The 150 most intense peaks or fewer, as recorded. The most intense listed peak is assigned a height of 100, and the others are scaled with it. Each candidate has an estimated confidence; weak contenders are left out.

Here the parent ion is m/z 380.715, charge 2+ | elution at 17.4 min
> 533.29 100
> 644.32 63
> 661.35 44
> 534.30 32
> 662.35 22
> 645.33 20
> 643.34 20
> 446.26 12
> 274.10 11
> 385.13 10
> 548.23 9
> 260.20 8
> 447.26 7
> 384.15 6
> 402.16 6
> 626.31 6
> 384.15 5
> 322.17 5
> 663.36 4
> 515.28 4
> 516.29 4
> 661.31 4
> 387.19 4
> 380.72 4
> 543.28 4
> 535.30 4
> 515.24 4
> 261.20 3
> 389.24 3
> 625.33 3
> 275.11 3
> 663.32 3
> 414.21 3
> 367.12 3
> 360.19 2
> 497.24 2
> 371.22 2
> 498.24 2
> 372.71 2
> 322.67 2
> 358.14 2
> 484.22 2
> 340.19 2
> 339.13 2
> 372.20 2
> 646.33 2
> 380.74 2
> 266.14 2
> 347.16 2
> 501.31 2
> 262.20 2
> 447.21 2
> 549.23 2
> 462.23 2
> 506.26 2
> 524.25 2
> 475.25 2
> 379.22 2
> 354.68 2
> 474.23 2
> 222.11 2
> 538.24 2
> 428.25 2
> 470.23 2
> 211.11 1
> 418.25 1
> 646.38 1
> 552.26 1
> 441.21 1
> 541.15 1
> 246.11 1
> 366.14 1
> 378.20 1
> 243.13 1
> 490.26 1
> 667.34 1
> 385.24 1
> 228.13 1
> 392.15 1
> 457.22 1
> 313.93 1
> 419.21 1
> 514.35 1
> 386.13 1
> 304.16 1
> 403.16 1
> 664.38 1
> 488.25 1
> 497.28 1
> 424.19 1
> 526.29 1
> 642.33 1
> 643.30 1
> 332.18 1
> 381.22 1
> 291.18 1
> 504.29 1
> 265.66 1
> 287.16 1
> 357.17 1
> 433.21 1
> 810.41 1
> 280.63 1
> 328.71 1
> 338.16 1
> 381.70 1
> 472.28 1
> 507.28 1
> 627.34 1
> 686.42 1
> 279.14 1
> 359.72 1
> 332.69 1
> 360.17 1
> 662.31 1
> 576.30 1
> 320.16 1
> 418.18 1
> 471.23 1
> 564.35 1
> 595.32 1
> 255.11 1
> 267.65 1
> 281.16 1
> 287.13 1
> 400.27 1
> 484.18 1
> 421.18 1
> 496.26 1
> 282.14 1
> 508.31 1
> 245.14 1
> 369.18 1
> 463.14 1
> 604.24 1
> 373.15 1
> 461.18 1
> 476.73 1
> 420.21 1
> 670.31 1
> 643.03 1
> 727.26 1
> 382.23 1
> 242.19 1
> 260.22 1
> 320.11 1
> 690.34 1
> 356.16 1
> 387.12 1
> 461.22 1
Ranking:
  VQSGELK [confident, 99%]
Mods: none
Molecular formula: C32H57N9O12
Monoisotopic mass: 759.4127 Da
Matched intensity: 64%
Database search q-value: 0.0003
Neutral mass: 759.415 Da
Annotation:
mz,ion
260.20,y2
389.24,y3
446.26,y4
533.29,y5
661.35,y6
228.13,b2
242.19,y2-H2O
428.25,y4-H2O
515.28,y5-H2O
643.34,y6-H2O
644.32,y6-NH3
322.17,y6-H2O^2
211.11,b2-NH3
372.20,p-NH3^2
380.72,p^2
274.10,internal SGE
387.19,internal SGEL
402.16,internal QSGE
261.20,y2 13C
275.11,internal SGE 13C
322.67,y6-H2O^2 13C
403.16,internal QSGE 13C
534.30,y5 13C
535.30,y5 13C2
645.33,y6-NH3 13C
646.33,y6-NH3 13C2
662.35,y6 13C
663.36,y6 13C2

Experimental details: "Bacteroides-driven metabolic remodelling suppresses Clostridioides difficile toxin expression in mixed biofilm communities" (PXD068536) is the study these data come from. Sample from Phocaeicola dorei CL02T00C15. The sample: strain: CL02T00C15; medium: SAB+ broth. Peptides were generated by digestion with trypsin. Acquired on timsTOF Pro.